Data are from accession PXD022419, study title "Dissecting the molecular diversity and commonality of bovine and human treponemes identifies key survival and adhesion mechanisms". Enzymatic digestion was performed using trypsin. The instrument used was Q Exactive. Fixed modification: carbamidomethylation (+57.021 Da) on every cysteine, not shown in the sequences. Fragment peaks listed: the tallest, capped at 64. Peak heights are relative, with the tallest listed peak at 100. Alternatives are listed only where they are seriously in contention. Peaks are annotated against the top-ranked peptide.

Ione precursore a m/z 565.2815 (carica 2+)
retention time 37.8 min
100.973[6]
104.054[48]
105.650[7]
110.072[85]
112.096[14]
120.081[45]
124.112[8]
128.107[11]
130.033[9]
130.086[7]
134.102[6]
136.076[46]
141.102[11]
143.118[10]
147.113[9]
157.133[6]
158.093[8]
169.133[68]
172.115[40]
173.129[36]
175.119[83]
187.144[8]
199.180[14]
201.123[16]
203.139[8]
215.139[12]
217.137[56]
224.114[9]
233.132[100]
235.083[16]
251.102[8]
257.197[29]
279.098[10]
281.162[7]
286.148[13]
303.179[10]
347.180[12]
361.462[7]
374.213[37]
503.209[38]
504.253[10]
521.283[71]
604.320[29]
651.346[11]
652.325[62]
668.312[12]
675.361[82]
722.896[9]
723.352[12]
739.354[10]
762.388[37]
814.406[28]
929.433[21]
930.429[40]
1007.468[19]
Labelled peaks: 136.076 (imm Y); 158.093 (y1-NH3); 173.129 (a2); 175.119 (y1); 201.123 (b2); 651.346 (y5); 814.406 (y6); 929.433 (y7)
Suggested sequence: VTDYYDVVR - high
Chemical formula: C51H76N12O17 | Theoretical neutral mass: 1128.5451 Da | Mass error: +2.9 ppm | Matched intensity: 17% | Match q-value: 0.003 | Neutral mass: 1128.548 Da | Residues whose order the peaks leave open: V1-T2, Y5-V8
Probable second peptide in the scan: M[+15.9949]IINHNM[+15.9949]SAMFAQR (3+, m/z 565.93): 303.179 (y2); 374.213 (b3); 521.283 (y4); 652.325 (y5); 739.354 (b6)